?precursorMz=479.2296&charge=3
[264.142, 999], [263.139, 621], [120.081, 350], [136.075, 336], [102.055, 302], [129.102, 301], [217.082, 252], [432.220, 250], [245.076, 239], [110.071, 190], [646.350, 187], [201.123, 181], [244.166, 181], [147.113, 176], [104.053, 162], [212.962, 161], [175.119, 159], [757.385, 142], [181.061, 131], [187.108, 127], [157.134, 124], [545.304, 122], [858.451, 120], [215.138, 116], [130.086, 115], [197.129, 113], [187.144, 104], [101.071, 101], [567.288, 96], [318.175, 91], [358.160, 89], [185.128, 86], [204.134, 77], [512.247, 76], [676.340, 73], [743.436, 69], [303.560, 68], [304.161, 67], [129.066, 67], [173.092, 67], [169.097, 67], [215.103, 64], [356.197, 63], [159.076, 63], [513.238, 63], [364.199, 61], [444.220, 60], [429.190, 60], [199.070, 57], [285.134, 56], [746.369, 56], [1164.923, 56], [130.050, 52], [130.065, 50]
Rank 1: DEIATMETINNGK (confident)
Theoretical neutral mass: 1434.6661 Da
Explained intensity: 32%
Bond coverage: 8 of 12
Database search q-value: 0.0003
Protein's organism: Bos taurus
Precursor neutral mass: 1434.667 Da
Residues the ladder does not order: D1-E2, A4-E7
Labelled peaks: 102.055 -> immonium E; 104.053 -> immonium M; 129.102 -> y1-H2O; 130.086 -> y1-NH3; 147.113 -> y1; 187.108 -> y2-NH3; 204.134 -> y2; 217.082 -> a2; 245.076 -> b2; 318.175 -> y3; 358.160 -> b3; 432.220 -> y4; 545.304 -> y5; 646.350 -> y6; 757.385 -> y7-H2O

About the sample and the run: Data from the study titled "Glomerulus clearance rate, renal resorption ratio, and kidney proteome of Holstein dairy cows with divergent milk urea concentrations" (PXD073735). The sample under study is from Bos taurus. Sample details: strain: German Holstein; material: kidney cortex and medulla; medium: total mixed ration, 15% crude protein. For digestion, trypsin was used. The instrument was Q Exactive HF.